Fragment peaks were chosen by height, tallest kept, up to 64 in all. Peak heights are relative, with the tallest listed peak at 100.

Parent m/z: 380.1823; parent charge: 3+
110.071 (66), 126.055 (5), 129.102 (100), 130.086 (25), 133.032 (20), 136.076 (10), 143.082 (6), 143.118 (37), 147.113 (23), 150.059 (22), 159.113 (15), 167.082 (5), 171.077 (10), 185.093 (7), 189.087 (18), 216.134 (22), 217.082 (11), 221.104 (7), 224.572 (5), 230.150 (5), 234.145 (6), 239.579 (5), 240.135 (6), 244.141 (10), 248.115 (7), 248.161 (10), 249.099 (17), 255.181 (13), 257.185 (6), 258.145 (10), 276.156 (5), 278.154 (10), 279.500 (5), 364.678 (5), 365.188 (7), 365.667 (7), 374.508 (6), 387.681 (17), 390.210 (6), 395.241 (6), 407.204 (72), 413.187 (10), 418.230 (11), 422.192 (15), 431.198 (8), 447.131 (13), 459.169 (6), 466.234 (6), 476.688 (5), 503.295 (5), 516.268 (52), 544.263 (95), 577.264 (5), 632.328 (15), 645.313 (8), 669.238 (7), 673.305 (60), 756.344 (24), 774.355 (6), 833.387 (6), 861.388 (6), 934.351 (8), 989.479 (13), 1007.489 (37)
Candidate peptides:
#1 RSYHETSKM (99%)
Elemental formula: C47H75N15O16S | Calculated monoisotopic mass: 1137.5237 Da | Precursor mass error: +1.2 ppm | Explained intensity: 53% | Precursor neutral mass: 1137.525 Da | Order not fixed by the main ion series: R1-S2
Fragment ions:
y1 +M	150.059
y2 +K	278.154
y3 +S	365.188
y4 +T	466.234
b2 +RS	244.141
b3 +Y	407.204
b4 +H	544.263
b5 +E	673.305
b6 +T	774.355
b6²⁺	387.681
b7 +S	861.388
b7²⁺	431.198
b8 +K	989.479
y5-H2O	577.264
b6-H2O	756.344
b7-H2O²⁺	422.192
a4	516.268
a5	645.313
a7	833.387
parent-NH3³⁺	374.508
internal TS-H2O	171.077
internal TS	189.087
internal SK	216.134
H immonium	110.071
Y immonium	136.076

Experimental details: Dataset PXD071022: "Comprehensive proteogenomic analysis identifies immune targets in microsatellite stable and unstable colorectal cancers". This one is from Homo sapiens. Experimental condition: material: primary tumor tissue (colon); clinical group: colorectal adenocarcinoma; extract: HLA class I peptides (W6/32 immunoprecipitation). The peptides went into the measurement without being digested by a protease. Measured on Orbitrap Ascend.